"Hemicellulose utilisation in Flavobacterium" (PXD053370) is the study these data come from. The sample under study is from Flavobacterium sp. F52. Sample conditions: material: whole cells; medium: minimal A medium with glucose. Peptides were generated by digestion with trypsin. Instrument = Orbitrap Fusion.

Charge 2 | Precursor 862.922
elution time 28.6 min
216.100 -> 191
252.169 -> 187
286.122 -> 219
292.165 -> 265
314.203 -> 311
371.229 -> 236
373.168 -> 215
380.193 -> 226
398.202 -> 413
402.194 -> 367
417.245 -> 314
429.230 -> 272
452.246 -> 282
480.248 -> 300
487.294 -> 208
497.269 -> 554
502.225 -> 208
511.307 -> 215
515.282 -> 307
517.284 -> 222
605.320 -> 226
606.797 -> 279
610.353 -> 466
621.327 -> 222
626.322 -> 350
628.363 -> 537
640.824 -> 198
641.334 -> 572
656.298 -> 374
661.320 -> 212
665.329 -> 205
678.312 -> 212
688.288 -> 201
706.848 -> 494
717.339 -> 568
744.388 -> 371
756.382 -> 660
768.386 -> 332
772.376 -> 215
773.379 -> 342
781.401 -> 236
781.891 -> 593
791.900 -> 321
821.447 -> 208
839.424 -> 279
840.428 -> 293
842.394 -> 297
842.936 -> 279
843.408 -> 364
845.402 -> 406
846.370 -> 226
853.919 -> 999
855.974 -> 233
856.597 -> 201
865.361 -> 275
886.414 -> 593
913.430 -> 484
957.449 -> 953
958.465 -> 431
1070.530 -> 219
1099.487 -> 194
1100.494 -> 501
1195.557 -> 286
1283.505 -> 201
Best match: YKSEFLANMSHELR (0.99)
PTMs: none; Bond coverage: 8 of 13; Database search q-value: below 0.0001; Measured neutral mass: 1723.829 Da
Assignments:
292.17  b2
380.19  HEL internal
417.25  y3
641.33  y5
717.34  y12²⁺
768.39  b6
772.38  y6
781.40  y13²⁺
839.42  b7
840.43  b7+i
853.92  p-H2O²⁺
886.41  y7
957.45  y8
1070.53  y9